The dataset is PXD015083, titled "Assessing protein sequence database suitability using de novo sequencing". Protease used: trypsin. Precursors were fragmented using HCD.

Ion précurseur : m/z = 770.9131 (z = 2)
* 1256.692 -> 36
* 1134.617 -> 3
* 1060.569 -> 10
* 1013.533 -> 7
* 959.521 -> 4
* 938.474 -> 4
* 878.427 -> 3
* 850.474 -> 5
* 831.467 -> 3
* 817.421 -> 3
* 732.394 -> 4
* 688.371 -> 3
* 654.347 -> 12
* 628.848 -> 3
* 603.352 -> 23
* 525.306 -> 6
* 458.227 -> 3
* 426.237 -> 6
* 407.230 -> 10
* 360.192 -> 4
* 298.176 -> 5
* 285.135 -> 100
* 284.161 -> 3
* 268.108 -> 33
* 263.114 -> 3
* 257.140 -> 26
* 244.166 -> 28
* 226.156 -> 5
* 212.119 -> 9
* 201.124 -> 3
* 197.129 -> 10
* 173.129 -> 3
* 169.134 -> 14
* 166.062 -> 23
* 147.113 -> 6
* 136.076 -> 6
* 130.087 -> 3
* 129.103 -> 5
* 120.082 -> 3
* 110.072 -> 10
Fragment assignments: 110.072 [imm. H], 120.082 [imm. F], 129.103 [y1-H2O], 130.087 [y1-NH3], 136.076 [imm. Y], 147.113 [y1], 169.134 [int(PV-CO)], 173.129 [int(VT-CO)], 197.129 [int(PV)], 201.124 [int(VT)], 226.156 [y2-H2O], 244.166 [y2], 257.140 [a2], 285.135 [b2], 298.176 [int(PVT)], 360.192 [int(PVY)], 407.230 [y3], 426.237 [int(PVTGA)], 525.306 [int(PVTGAV)], 603.352 [y5], 628.848 [y12^2], 688.371 [y13-H2O^2], 732.394 [y6], 831.467 [y7], 938.474 [b9], 959.521 [y9], 1060.569 [y10], 1256.692 [y12]
Putative IDs:
  FHPVTGAVEPVYPK	99%
Chemical formula: C74H109N17O19 | Explained intensity: 76% | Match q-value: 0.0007 | Protein match: Hemopexin (E7CQ99) | Precursor neutral mass: 1539.812 Da | Stretches of unproven order: F1-H2, P3-V4, G6-A7, P10-V11